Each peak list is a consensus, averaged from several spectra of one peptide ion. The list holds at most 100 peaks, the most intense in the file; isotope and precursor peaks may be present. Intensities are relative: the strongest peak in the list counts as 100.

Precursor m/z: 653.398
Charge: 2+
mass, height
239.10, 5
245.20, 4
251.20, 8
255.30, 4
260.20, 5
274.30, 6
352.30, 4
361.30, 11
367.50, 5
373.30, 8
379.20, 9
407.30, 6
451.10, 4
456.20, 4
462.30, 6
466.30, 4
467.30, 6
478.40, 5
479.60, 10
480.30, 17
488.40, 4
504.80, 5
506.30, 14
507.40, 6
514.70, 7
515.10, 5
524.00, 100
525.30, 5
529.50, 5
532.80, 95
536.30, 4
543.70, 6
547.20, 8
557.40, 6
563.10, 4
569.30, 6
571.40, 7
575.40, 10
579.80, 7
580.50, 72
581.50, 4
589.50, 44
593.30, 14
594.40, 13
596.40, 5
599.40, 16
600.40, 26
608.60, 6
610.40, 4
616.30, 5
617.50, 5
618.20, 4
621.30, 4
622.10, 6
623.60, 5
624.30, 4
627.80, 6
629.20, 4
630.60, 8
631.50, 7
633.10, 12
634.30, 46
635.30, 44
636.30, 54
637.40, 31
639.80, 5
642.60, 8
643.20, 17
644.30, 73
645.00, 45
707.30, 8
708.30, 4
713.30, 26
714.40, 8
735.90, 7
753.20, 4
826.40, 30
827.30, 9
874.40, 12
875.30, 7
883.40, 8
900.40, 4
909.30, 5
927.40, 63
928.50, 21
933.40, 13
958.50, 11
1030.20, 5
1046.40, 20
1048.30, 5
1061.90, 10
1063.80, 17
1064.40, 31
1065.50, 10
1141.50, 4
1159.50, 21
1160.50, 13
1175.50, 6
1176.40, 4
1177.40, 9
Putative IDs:
1. KIHTINPELLK - almost certain
Theoretical neutral mass: 1304.7816 Da; Share of listed intensity explained: 54%; Order not shown by the fragments: P7-E8
Peak assignments: 524.00 [b9²⁺ or y9-H2O²⁺], 532.80 [y9²⁺], 644.30 [precursor-H2O²⁺], 580.50 [b10²⁺ or y10-H2O²⁺], 927.40 [y8], 589.50 [y10²⁺], 1064.40 [y9], 826.40 [y7], 713.30 [y6], 1159.50 [b10], 928.50 [y8 isotope], 1046.40 [b9], 480.30 [b4], 599.40 [y5], 593.30 [b5], 1160.50 [b10 isotope], 933.40 [b8], 361.30 [b3-H2O], 575.40 [b5-H2O], 1065.50 [y9 isotope], 827.30 [y7 isotope], 1177.40 [y10], 379.20 [b3], 707.30 [b6], 373.30 [y3], 714.40 [y6 isotope], 462.30 [b4-H2O], 260.20 [y2], 1141.50 [b10-H2O], 708.30 [b6 isotope]

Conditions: In terms of species, the sample is from Schizosaccharomyces pombe. The spectra were recorded with CID fragmentation. Fragment m/z values are accurate only to about 0.5.